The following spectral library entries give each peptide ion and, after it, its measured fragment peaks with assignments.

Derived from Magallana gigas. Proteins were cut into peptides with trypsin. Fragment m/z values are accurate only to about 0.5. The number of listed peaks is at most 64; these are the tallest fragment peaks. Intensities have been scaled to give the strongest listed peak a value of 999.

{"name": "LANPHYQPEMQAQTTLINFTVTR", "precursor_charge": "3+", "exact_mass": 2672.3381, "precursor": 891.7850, "MZ": [375.29, 526.25, 556.30, 557.24, 623.45, 641.40, 655.42, 682.45, 691.00, 724.55, 725.40, 737.44, 738.50, 741.19, 746.39, 754.97, 797.14, 802.60, 805.27, 806.28, 810.56, 815.99, 824.58, 833.73, 834.45, 838.52, 846.78, 848.00, 850.46, 851.61, 855.77, 856.43, 859.43, 863.65, 864.68, 865.48, 868.58, 869.69, 871.07, 873.38, 874.48, 876.12, 879.62, 880.35, 882.56, 912.38, 913.24, 952.25, 960.60, 963.53, 969.16, 970.01, 1012.48, 1021.62, 1064.57, 1070.53, 1099.78, 1106.08, 1141.61, 1150.78, 1165.65, 1166.61, 1191.22, 1216.25], "rel_int": [172, 242, 169, 205, 157, 137, 137, 167, 429, 999, 361, 572, 240, 135, 170, 287, 199, 135, 250, 251, 161, 154, 221, 362, 216, 248, 221, 204, 660, 319, 275, 215, 147, 133, 135, 186, 161, 140, 266, 335, 240, 145, 392, 950, 193, 342, 132, 131, 194, 213, 427, 171, 150, 132, 319, 254, 267, 156, 225, 226, 287, 136, 149, 145], "assignment": ["y3+", "", "", "", "y5+", "", "b11++", "", "b12++", "", "", "y6+", "y6+ 13C", "", "", "b13++", "", "", "b14++", "", "", "", "b7+ or y21-H2O+++", "", "", "", "", "", "y7+", "y7+ 13C", "b15++", "", "", "", "", "", "", "", "", "", "", "", "", "", "", "b16++", "", "", "", "y8+", "b17++", "", "", "", "y9+", "", "b19++", "", "", "", "y10+", "y10+ 13C", "", ""]}
Match confidence: confident, 99%

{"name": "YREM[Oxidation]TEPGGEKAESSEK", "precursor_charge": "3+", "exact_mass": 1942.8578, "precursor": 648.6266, "MZ": [389.88, 450.28, 533.33, 550.94, 559.92, 560.87, 571.70, 579.28, 597.47, 600.06, 604.32, 612.26, 613.37, 614.45, 615.62, 616.55, 618.51, 621.41, 622.23, 624.23, 626.69, 627.62, 628.82, 629.71, 630.50, 631.34, 632.51, 633.61, 635.75, 636.69, 637.36, 638.18, 639.06, 639.89, 669.38, 674.64, 683.49, 697.38, 748.08, 748.99, 750.09, 762.41, 763.40, 778.44, 781.65, 782.65, 783.60, 792.38, 812.93, 826.36, 827.40, 828.36, 863.27, 867.61, 890.70, 891.81, 892.60, 899.63, 900.41, 908.56, 972.43, 973.39, 1118.54, 1166.55], "rel_int": [33, 68, 27, 51, 661, 78, 26, 34, 26, 23, 28, 22, 31, 24, 64, 37, 24, 72, 23, 39, 67, 999, 32, 34, 102, 80, 51, 42, 25, 98, 55, 28, 85, 56, 31, 30, 23, 23, 66, 35, 26, 91, 33, 28, 26, 32, 63, 24, 29, 291, 109, 26, 60, 35, 38, 107, 43, 72, 26, 34, 30, 24, 47, 25], "assignment": ["", "", "", "", "y11++", "", "", "", "", "", "", "", "", "", "", "", "", "", "", "", "", "", "", "", "", "", "", "", "", "", "", "", "b11-H2O++", "", "", "", "", "b5+", "", "", "", "", "", "y7+", "", "", "", "", "y15++", "b6+", "b6+ 13C", "", "", "", "", "", "", "", "", "", "", "", "y11+", "b10+"]}
Match confidence: confident, 99%